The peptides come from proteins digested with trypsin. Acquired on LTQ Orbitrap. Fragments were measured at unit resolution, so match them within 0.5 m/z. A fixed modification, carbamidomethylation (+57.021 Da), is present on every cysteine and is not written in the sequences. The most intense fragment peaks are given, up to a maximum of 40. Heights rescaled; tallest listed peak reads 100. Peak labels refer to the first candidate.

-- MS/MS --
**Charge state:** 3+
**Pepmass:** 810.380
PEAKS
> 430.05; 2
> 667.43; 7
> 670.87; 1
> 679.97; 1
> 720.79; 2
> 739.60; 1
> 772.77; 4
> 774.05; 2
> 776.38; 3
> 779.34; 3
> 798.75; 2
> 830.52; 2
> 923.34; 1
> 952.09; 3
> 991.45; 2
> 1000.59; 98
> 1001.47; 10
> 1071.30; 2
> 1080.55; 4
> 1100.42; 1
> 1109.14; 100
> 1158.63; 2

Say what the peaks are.
779.34: y5, 952.09: y16++, 1000.59: y17++ +P, 667.43: y17+++, 1080.55: y18++ +C, 1109.14: y19++ +G, 1158.63: y20++ +V, 772.77: y20+++, 1071.30: b11, 776.38: b15++, 991.45: y17-H2O++

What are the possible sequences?
1. IVGCPGGEGEDEHDVVWFWLK: 99%

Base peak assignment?
The peak at m/z 1109.14 belongs to y19++, i.e. the last 19 residues (GCPGGEGEDEHDVVWFWLK), charge 2+.

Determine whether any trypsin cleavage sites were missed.
None present.

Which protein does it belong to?
Uncharacterized protein (OsJ_02582, A2ZVC0), residues 153 to 173; number of other genes with the same peptide: 1.